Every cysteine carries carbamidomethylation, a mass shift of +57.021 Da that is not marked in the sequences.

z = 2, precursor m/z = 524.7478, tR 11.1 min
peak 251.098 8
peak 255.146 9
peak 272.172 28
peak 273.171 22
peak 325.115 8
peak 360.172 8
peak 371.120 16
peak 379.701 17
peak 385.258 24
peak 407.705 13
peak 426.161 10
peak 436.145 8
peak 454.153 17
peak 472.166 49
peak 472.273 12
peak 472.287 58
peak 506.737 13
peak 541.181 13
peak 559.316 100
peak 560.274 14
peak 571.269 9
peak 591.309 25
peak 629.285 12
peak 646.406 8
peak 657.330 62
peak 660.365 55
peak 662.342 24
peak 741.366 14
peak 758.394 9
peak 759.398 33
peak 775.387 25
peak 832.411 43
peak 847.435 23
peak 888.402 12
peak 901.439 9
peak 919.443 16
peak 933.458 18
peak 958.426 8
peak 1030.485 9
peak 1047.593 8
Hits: {"ESGDTSSLPR": 0.99}
Formula: C41H69N13O19 | Calculated mass: 1047.4833 Da | Share of listed intensity explained: 51% | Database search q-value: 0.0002 | Species: Akkermansia muciniphila | Cleavage: one end was not made by the enzyme | Stretches of unproven order: P9-R10
Annotated peaks: y(2) (272.172); y(3) (385.258); y(4) (472.287); y(5) (559.316); y(6) (660.365); y(7) (775.387); y(8) (832.411); y(9) (919.443); y(2)-NH3 (255.146); y(8)-H2O^2 (407.705); y(9)-H2O (901.439); b(4)-H2O (371.120); b(5)-H2O (472.166)

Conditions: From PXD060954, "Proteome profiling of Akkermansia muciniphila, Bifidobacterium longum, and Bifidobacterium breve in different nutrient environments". Derived from Akkermansia muciniphila ATCC BAA-835. Experimental condition: strain: ATCC BAA-835; treatment: monoculture; medium: BHI base medium; material: cell pellet; time: 24 h. Proteins were proteolysed with trypsin. Spectrometer: timsTOF Pro.